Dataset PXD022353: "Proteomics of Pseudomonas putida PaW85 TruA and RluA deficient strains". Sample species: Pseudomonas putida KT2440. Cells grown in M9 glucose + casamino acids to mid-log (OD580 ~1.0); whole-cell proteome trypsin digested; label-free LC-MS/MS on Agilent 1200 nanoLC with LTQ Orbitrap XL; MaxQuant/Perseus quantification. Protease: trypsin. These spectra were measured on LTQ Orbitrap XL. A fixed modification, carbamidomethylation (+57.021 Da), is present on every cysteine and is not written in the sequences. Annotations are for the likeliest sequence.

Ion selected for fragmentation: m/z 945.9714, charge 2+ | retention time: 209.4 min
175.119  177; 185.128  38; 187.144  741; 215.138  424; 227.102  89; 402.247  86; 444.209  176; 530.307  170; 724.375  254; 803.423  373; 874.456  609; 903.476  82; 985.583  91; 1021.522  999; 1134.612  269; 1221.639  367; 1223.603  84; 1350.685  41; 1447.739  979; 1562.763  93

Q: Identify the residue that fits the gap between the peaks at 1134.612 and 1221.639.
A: The peaks are 87.027 apart, matching serine (S) with residue mass 87.032.

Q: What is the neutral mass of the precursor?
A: 1889.928 Da. Working: subtract the proton mass 1.00728 from the m/z, then multiply by 2.

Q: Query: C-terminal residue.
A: That is arginine (R).

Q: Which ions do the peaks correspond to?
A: {"y1 +R": 175.119, "y3 +QV": 402.247, "y4 +Q": 530.307, "y6 +CI": 803.423, "y7 +A": 874.456, "y8 +F": 1021.522, "y9 +L": 1134.612, "y10 +S": 1221.639, "y11 +E": 1350.685, "y12 +P": 1447.739, "y12 2+": 724.375, "y13 +D": 1562.763, "b2 +TL": 215.138, "b4 +ND": 444.209, "a2": 187.144, "PE internal": 227.102}

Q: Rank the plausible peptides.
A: TLNDPESLFACIQQVR
Certainty: 0.99